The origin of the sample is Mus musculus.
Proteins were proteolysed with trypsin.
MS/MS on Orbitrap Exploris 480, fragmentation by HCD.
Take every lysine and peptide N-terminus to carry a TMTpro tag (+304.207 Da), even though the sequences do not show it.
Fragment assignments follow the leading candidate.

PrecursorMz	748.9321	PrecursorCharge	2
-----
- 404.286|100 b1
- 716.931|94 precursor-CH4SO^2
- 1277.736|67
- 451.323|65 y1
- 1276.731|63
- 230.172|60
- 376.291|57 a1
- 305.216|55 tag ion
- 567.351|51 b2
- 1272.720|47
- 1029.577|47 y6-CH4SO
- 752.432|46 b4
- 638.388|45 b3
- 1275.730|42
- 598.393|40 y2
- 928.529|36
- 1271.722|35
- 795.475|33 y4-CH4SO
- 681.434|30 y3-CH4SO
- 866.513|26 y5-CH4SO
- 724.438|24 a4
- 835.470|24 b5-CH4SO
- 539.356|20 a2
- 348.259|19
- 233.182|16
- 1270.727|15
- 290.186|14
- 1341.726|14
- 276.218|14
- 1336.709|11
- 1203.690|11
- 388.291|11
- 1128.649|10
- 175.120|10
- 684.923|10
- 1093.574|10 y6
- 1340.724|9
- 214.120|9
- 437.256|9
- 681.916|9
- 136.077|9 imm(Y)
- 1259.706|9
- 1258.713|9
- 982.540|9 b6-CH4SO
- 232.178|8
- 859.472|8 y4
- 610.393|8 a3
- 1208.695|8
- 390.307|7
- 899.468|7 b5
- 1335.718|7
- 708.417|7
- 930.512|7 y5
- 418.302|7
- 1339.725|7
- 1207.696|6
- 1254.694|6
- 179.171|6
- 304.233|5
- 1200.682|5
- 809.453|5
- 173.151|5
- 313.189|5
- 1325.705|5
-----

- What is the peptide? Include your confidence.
  VYANM[Oxidation]FK (0.99)

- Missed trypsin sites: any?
  None were missed.

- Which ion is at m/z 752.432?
  You are looking at b4 at m/z 752.432, which corresponds to the first 4 residues (VYAN), charge 1+.

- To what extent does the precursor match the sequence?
  That is an error of +9.5 ppm, since the calculated m/z is 748.9250.